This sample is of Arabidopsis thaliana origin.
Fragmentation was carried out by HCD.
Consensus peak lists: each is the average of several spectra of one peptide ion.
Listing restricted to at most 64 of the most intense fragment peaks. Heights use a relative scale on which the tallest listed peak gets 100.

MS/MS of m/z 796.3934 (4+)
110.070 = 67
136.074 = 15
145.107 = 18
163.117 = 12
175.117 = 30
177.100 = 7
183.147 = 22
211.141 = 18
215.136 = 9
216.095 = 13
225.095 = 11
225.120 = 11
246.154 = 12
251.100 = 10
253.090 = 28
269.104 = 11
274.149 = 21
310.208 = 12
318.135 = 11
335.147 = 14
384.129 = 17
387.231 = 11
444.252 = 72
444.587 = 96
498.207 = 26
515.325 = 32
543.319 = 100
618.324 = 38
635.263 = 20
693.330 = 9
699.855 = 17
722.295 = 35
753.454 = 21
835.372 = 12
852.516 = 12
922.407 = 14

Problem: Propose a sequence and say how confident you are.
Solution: (itraq4)-ELGVPIVMHDYLTGGFTANTSLSHYC(cam)R
ID confidence: near certain, 99%
Other possibilities: none

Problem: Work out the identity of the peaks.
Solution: H immonium = 110.070, Y immonium = 136.074, tag ion = 145.107, y1 = 175.117, int. PI-28 = 183.147, int. PI = 211.141, int. LT = 215.136, int. NT = 216.095, int. SH = 225.095, a1 = 246.154, int. HD = 253.090, int. MH = 269.104, b1 = 274.149, int. VPI = 310.208, y4(2+) = 318.135, y2 = 335.147, int. MHD = 384.129, b2 = 387.231, b3 = 444.252, y3 = 498.207, a4 = 515.325, b4 = 543.319, b10(2+) = 618.324, y4 = 635.263, int. PIVMHD = 693.330, b11(2+) = 699.855, y5 = 722.295, b6 = 753.454, y6 = 835.372, b7 = 852.516, y7 = 922.407

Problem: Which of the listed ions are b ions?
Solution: b1, b2, b3, b4, b6, b7, b10 and b11.